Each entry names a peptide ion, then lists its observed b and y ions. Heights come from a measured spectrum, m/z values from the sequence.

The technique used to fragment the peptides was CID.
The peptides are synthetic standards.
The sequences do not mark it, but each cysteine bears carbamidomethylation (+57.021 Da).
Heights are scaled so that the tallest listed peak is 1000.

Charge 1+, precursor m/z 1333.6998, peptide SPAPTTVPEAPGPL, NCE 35
(383.23 111) <y4>
(454.23 65) <b5>
(454.27 65) <y5>
(555.28 3) <b6>
(583.31 6) <y6>
(654.35 160) <b7>
(680.36 1000) <y7>
(751.40 24) <b8>
(779.43 60) <y8>
(880.44 128) <b9>
(880.48 128) <y9>
(951.48 750) <b10>
(981.53 3) <y10>
(1048.53 28) <b11>
(1078.58 228) <y11>
(1105.55 70) <b12>
(1149.61 140) <y12>
(1202.61 28) <b13>
(1246.67 14) <y13>

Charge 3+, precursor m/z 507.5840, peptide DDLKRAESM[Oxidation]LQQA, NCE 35
(218.11 46) <y2>
(231.06 6) <b2>
(314.67 4) <b5++>
(344.15 25) <b3>
(346.17 10) <y3>
(350.19 4) <b6++>
(414.71 22) <b7++>
(458.23 11) <b8++>
(459.26 11) <y4>
(472.24 69) <b4>
(525.26 4) <y9++>
(531.75 76) <b9++>
(588.29 360) <b10++>
(589.30 60) <y10++>
(606.29 3) <y5>
(628.34 8) <b5>
(645.85 12) <y11++>
(652.32 1000) <b11++>
(693.32 2) <y6>
(699.38 14) <b6>
(703.36 4) <y12++>
(716.35 615) <b12++>
(822.37 1) <y7>
(828.42 22) <b7>
(915.45 2) <b8>
(1062.49 1) <b9>
(1175.57 1) <b10>
(1177.60 1) <y10>

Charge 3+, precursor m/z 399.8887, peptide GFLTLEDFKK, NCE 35
(138.11 1) <y2++>
(147.11 9) <y1>
(205.10 436) <b2>
(211.64 60) <y3++>
(269.16 28) <y4++>
(275.21 6) <y2>
(318.18 112) <b3>
(333.68 22) <y5++>
(390.22 136) <y6++>
(419.23 30) <b4>
(422.28 9) <y3>
(440.74 1000) <y7++>
(526.28 29) <b9++>
(532.31 10) <b5>
(537.30 14) <y4>
(570.82 12) <y9++>
(661.36 3) <b6>
(666.35 18) <y5>
(776.38 4) <b7>
(779.43 18) <y6>
(880.48 1) <y7>
(923.45 1) <b8>